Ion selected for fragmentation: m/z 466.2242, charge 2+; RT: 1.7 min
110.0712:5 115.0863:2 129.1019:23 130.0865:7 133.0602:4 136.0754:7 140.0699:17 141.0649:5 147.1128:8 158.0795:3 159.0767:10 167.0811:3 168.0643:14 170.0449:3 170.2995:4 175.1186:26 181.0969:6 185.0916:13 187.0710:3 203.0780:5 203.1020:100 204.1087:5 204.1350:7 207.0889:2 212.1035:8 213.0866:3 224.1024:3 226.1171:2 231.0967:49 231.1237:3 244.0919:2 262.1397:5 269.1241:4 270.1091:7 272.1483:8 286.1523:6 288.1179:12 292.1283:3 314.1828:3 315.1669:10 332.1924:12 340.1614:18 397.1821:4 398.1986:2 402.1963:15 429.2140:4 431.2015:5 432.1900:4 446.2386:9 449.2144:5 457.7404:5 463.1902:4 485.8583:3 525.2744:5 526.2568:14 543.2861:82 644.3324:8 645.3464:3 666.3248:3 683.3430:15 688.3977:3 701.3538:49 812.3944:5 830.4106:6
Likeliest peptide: TEGTPNQGK [almost certain]
Mass error: -7.3 ppm; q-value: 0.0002; Protein match: Ribosome-binding protein 1 (RRBP1, Q9P2E9); Stretches of unproven order: none
Peak annotations:
203.1020  a2
543.2861  y5
701.3538  y7
231.0967  b2
129.1019  y1-18
340.1614  internal-PNQ
683.3430  y7-18
526.2568  y5-17
288.1179  b3
332.1924  y3
159.0767  internal-GT
315.1669  y3-17
446.2386  y4
644.3324  y6
147.1128  y1
212.1035  internal-PN
272.1483  y5^2
204.1350  y2
130.0865  y1-17
270.1091  b3-18
830.4106  y8
812.3944  y8-18
141.0649  internal-GT-18
397.1821  internal-PNQG
429.2140  y4-17
213.0866  b2-18
314.1828  y3-18
187.0710  internal-EG

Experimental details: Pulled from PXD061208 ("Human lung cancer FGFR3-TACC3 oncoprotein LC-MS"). Sample: Homo sapiens. Experimental condition: strain: A549; material: cell lysate immunoprecipitate; genotype: FGFR3 overexpression; extract: anti-FLAG immunoprecipitation. Digested with trypsin. MS instrument: Orbitrap Exploris 480 | fragmentation: HCD.